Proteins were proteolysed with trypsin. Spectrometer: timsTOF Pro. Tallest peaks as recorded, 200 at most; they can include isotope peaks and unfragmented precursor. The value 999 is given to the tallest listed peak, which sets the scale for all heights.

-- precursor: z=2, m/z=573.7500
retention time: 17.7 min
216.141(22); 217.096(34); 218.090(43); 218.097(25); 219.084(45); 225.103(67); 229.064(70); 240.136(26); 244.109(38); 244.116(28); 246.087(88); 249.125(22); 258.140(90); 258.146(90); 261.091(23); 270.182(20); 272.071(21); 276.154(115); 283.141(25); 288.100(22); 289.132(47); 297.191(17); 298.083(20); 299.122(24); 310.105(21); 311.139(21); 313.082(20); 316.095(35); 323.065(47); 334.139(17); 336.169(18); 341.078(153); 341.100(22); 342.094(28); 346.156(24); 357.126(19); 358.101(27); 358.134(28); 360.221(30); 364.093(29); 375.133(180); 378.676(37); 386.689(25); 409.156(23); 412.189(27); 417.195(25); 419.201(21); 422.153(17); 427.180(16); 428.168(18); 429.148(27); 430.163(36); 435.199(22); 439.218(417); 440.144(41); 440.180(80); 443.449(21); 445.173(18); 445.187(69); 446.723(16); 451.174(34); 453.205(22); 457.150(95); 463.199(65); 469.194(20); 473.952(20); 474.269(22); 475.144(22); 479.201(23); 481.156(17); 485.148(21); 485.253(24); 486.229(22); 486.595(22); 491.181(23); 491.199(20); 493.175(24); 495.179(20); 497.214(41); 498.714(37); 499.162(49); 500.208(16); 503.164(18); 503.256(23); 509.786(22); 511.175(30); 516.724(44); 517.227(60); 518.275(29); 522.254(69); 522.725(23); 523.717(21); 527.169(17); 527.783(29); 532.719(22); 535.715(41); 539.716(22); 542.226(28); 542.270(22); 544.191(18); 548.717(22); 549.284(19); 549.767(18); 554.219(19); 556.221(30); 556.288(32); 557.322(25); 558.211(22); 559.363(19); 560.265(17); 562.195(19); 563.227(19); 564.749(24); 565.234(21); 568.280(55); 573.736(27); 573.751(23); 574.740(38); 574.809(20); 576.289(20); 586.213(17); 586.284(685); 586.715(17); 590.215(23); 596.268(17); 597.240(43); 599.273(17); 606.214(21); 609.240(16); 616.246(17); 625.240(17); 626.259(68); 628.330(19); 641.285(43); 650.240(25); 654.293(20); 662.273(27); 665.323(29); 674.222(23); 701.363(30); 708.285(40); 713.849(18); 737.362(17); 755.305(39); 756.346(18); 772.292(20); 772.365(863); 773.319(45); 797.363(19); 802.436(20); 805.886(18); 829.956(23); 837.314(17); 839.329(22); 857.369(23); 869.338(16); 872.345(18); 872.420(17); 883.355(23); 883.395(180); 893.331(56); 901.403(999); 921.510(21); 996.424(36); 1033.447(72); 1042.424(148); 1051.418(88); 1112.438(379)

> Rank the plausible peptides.
NMEWFYEK 99%

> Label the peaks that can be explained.
* 229.064 = b2-NH3
* 246.087 = b2
* 258.146 = y2-H2O
* 261.091 = internal ME
* 276.154 = y2
* 283.141 = internal FY-CO
* 311.139 = internal FY
* 357.126 = b3-H2O
* 358.101 = b3-NH3
* 375.133 = b3
* 386.689 = y5 2+
* 439.218 = y3
* 440.180 = internal FYE
* 445.187 = internal EWF-H2O
* 463.199 = internal EWF
* 497.214 = internal WFY
* 516.724 = y7 2+
* 544.191 = b4-NH3
* 564.749 = prec-H2O 2+
* 565.234 = prec-NH3 2+
* 568.280 = y4-H2O
* 573.751 = prec 2+
* 586.284 = y4
* 626.259 = internal EWFY
* 708.285 = b5
* 772.365 = y5
* 883.395 = y6-H2O
* 901.403 = y6

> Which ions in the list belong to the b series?
b2, b3 and b5.